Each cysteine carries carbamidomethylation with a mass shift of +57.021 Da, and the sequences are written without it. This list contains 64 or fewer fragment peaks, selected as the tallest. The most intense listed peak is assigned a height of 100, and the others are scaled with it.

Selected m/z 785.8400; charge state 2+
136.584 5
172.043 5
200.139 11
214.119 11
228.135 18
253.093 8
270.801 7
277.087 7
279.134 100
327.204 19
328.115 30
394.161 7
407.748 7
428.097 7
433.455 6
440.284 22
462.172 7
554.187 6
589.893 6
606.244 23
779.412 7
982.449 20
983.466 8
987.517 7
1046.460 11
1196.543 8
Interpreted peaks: {"279.134": "y2", "394.161": "y3", "606.244": "y5", "228.135": "b2", "200.139": "a2", "277.087": "M(ox)E internal", "328.115": "PDD internal"}
Interpretation: NLIANM(ox)EYPDDPY
Assignment confidence: high, 90%
Next best: n/a
PTMs: oxidation on M6
Formula: C69H99N15O25S
Theoretical neutral mass: 1569.6657 Da
Precursor error: -0.2 ppm
Explained intensity: 53%
Bonds covered: 4 of 12

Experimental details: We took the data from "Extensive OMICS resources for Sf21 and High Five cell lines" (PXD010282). Species listed for the study: Spodoptera frugiperda and Trichoplusia ni. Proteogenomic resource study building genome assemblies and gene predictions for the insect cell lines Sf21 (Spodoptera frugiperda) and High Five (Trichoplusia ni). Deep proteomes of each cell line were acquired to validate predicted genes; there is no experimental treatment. Protease: trypsin. The software merged each recognised isotope cluster into one peak at charge 1.